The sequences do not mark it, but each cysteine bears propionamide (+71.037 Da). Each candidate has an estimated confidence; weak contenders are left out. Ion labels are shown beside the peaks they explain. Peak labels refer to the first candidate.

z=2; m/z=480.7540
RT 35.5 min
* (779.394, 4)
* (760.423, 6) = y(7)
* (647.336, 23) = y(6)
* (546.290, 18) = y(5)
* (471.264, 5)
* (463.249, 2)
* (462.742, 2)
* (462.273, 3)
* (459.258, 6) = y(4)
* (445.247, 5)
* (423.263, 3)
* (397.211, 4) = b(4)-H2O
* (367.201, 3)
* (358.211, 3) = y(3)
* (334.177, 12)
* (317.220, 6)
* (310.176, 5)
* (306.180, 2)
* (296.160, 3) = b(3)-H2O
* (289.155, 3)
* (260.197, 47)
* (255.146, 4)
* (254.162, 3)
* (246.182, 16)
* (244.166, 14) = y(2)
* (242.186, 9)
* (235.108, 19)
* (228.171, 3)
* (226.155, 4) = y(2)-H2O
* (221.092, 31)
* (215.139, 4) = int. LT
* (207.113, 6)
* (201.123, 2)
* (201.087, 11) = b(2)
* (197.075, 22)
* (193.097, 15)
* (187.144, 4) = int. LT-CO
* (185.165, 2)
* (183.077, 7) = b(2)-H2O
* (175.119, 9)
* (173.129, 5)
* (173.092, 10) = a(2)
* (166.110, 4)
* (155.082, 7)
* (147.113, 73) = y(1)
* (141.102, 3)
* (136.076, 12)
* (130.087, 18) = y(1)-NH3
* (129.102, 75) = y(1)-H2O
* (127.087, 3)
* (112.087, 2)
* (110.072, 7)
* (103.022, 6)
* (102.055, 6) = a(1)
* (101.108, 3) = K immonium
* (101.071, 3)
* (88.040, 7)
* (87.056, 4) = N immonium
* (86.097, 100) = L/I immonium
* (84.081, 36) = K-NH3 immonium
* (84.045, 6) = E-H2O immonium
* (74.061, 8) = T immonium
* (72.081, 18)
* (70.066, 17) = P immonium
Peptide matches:
- EALTSTNPK [very high]
Theoretical neutral mass: 959.4924 Da; Precursor error: +1.1 ppm; Cleavages seen: 7 of 8; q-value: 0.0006; Order taken from the database: E1-A2

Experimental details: Origin (species): Homo sapiens. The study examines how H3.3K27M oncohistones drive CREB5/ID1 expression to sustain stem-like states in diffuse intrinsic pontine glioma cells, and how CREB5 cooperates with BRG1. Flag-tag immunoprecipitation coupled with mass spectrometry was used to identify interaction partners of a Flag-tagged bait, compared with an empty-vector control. Sample conditions: material: anti-Flag immunoprecipitate from whole-cell lysate; extract: Flag affinity pull-down, SDS-PAGE gel bands. Proteins were proteolysed with trypsin. The measurements used Q Exactive HF as the mass spectrometer and HCD for fragmentation.